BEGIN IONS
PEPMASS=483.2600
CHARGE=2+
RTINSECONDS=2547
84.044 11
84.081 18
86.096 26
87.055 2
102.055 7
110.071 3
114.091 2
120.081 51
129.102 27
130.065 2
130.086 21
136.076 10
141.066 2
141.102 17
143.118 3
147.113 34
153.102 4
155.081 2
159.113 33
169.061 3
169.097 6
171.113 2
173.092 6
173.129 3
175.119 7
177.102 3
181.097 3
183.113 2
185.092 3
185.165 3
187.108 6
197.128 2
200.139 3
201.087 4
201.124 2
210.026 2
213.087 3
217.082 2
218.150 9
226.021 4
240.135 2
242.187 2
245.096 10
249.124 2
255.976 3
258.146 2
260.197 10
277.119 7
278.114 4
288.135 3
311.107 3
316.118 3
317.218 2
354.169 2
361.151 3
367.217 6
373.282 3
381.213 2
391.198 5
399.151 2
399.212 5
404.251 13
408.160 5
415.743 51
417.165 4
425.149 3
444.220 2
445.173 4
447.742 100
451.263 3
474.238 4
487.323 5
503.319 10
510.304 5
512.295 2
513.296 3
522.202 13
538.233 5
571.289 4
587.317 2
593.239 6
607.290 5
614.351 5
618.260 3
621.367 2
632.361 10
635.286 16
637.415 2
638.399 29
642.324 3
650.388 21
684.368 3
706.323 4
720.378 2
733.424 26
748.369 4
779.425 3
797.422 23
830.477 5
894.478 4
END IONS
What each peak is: y1 147.113, y2 260.197, y3 373.282, y4 487.323, y5 650.388, y6 797.422, y6²⁺ 399.212, y7 894.478, y7²⁺ 447.742, b2 169.097, b5 593.239, b6 706.323, y1-H2O 129.102, y1-NH3 130.086, y2-H2O 242.187, y6-CH4SO 733.424, y6-CH4SO²⁺ 367.217, y7-CH4SO 830.477, y7-CH4SO²⁺ 415.743, b6-CH4SO 642.324, a2 141.102, a3 288.135, parent-CH4SO²⁺ 451.263, YNL internal 391.198, PM(ox)Y internal 408.160, M(ox)YN internal 425.149, PM(ox)YN internal 522.202, M(ox)YNL internal 538.233, PM(ox)YNL internal 635.286, PM(ox)YNLL internal 748.369, immonium K-NH3 84.081, immonium L/I 86.096, immonium N 87.055, immonium Y 136.076
Shortlist:
1. APM(ox)YNLLK (firm)
Calculated monoisotopic mass: 964.5052 Da
Mass error: +0.3 ppm
Matched intensity: 58%
Taxon: Pisum sativum

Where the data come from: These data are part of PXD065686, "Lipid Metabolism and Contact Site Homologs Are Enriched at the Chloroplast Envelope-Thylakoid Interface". Species of origin: Lathyrus oleraceus. Conditions of this sample: material: chloroplast membrane fraction; extract: sucrose gradient membrane fraction, in-gel tryptic digest. Proteins were digested with trypsin. Instrument of acquisition: Orbitrap Eclipse.